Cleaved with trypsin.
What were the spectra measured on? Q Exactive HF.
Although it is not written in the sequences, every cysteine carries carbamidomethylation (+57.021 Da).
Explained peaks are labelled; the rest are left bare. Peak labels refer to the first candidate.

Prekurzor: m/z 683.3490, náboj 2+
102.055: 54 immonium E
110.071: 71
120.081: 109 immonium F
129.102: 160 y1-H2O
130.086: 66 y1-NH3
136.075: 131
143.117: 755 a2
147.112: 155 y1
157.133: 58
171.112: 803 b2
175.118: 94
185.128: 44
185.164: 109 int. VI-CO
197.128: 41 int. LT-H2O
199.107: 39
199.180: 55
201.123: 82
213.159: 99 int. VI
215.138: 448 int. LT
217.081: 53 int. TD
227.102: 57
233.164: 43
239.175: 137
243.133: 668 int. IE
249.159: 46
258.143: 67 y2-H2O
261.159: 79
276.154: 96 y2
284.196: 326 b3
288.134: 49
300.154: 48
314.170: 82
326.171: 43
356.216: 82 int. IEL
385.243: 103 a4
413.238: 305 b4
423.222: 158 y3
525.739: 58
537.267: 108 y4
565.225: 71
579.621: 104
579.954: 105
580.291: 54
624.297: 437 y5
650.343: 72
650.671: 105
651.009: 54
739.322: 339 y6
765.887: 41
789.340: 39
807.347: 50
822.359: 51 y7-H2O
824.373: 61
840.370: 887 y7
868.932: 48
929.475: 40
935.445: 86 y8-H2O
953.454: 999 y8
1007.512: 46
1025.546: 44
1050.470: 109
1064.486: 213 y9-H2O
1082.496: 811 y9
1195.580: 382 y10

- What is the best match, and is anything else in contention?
  AVIELTDSNFEK (prob. 0.99)

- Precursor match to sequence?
  Error +0.8 ppm vs. calculated m/z 683.3485.

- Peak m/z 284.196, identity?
  The peak at m/z 284.196 is b3: the first 3 residues (AVI), charge 1+.

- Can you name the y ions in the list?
  y1, y2, y3, y4, y5, y6, y7, y8, y9 and y10.